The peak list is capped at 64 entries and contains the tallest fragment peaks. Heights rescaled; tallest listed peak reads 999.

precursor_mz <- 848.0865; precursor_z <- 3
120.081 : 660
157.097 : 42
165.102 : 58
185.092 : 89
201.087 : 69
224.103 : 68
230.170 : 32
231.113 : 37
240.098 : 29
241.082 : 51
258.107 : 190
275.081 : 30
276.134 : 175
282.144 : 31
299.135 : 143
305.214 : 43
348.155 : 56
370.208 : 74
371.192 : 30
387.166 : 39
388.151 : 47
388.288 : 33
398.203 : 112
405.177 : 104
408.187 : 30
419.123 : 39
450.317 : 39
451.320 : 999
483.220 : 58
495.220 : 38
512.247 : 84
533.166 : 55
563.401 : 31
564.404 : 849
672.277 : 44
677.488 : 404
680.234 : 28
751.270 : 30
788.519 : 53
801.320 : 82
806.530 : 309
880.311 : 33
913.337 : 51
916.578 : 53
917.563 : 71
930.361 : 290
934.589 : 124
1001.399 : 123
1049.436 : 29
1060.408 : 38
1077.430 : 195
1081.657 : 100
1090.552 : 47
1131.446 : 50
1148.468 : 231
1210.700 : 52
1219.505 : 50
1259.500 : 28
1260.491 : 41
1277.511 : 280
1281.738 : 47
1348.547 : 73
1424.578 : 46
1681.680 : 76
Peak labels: 451.32 -> y1 +K[+304.2071], 564.40 -> y2 +L, 677.49 -> y3 +L, 806.53 -> y4 +E, 934.59 -> y5 +Q, 1081.66 -> y6 +F, 1210.70 -> y7 +E, 1281.74 -> y8 +A, 185.09 -> b2 +[+42.0106]-AA, 282.14 -> b3 +P, 483.22 -> b6 +SGG, 788.52 -> y4-H2O, 916.58 -> y5-H2O, 917.56 -> y5-NH3, 408.19 -> b5-H2O, 157.10 -> a2, 201.09 -> int AE, 240.10 -> int QE-H2O, 258.11 -> int QE, 275.08 -> int NC[+57.0215], 276.13 -> int FQ, 299.14 -> int PSGG, 348.16 -> int EFA, 371.19 -> int QEL, 387.17 -> int EFQ-H2O, 398.20 -> int PSGGV, 405.18 -> int EFQ, 419.12 -> int C[+57.0215]EE, 495.22 -> int FAEF, 512.25 -> int PSGGVN, 533.17 -> int NC[+57.0215]EE, 120.08 -> Imm-F, 305.21 -> cleaved tag
Leading candidate: [+42.0106]-AAPSGGVNC[+57.0215]EEFAEFQELLK[+304.2071]
Confidence in the match: 0.99
Not ruled out: none
Modifications: acetylation on the N-terminus, carbamidomethylation on C9 and a TMTpro tag on K20; Precursor mass error: -0.2 ppm; Bond coverage: 11 of 19; Organism: Rattus norvegicus; Precursor neutral mass: 2541.238 Da

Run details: Derived from Rattus norvegicus. The protease here was trypsin. The instrument was Q Exactive HF.